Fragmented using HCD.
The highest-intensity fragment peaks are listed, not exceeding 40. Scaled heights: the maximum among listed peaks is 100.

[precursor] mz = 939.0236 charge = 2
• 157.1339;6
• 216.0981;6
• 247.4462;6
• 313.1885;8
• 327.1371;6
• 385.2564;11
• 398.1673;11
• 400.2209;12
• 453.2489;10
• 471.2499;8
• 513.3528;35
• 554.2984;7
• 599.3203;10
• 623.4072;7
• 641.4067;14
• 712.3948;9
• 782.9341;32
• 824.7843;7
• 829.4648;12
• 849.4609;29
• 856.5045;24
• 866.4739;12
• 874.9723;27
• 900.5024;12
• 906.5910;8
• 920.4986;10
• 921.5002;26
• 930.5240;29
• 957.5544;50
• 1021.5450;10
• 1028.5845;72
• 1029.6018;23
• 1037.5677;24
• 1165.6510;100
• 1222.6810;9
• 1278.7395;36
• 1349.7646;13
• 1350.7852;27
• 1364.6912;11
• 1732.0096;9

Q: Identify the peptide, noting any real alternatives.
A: ALQSQALHATSQQPLRK
Est. probability: 0.99

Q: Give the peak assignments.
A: {"157.1339": "a2", "216.0981": "int QS", "313.1885": "b3", "400.2209": "b4", "513.3528": "y4", "599.3203": "b6", "641.4067": "y5", "712.3948": "b7", "782.9341": "y14++", "849.4609": "b8", "856.5045": "y7", "920.4986": "b9", "930.5240": "precursor-NH3++", "957.5544": "y8", "1021.5450": "b10", "1028.5845": "y9", "1165.6510": "y10", "1278.7395": "y11", "1349.7646": "y12", "1364.6912": "b13"}

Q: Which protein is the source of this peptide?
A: Septin-8 (SEPTIN8, Q92599), residues 407 to 423.

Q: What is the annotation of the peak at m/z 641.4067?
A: The ion y5 gives the peak at m/z 641.4067; it corresponds to the last 5 residues (QPLRK), charge 1+.

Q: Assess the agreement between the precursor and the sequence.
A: Theory gives m/z 939.0212; the error is then +2.5 ppm.